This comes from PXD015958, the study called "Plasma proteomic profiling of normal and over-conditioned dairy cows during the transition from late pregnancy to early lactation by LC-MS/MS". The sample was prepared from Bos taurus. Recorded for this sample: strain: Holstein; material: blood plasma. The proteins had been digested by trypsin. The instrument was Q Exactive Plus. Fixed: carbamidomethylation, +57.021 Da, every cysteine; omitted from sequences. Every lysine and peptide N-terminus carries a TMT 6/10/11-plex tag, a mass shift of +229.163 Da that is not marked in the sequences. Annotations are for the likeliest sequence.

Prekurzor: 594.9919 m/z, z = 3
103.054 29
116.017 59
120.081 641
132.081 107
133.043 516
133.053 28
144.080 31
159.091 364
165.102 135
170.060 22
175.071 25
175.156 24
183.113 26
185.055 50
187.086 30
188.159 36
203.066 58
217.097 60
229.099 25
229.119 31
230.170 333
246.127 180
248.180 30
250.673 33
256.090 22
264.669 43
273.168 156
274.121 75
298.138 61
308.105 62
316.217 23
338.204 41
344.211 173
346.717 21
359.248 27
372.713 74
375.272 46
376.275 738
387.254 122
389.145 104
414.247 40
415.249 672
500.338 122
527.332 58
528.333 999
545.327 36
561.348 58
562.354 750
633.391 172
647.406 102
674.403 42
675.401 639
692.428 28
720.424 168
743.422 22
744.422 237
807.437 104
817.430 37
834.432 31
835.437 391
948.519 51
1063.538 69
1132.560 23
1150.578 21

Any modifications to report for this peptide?
No, there is none to report.

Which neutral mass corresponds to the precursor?
First m/z − 1.00728, then × 3: 1781.954 Da.

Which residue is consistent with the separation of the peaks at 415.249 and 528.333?
Observed 113.084, residue mass 113.084, matched to leucine or isoleucine (L/I).

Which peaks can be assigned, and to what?
mz,ion
376.275,y1
562.354,y2
633.391,y3
720.424,y4
344.211,b1
415.249,b2
528.333,b3
675.401,b4
835.437,b5
948.519,b6
1063.538,b7
1150.578,b8
359.248,y1-NH3
545.327,y2-NH3
273.168,y2-NH3++
817.430,b5-H2O
1132.560,b8-H2O
316.217,a1
387.254,a2
500.338,a3
647.406,a4
807.437,a5
175.071,DS-CO internal
185.055,DS-H2O internal
203.066,DS internal
229.119,LD internal
246.127,CL-CO internal
274.121,CL internal
308.105,FC internal
389.145,CLD internal
120.081,immonium F
133.043,immonium C(cam)
159.091,immonium W
230.170,cleaved tag

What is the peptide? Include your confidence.
NALFCLDSAWK, 99%

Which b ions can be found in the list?
b1, b2, b3, b4, b5, b6, b7 and b8.

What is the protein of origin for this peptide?
Alpha-2-macroglobulin (A2M, Q7SIH1), residues 1160 to 1170.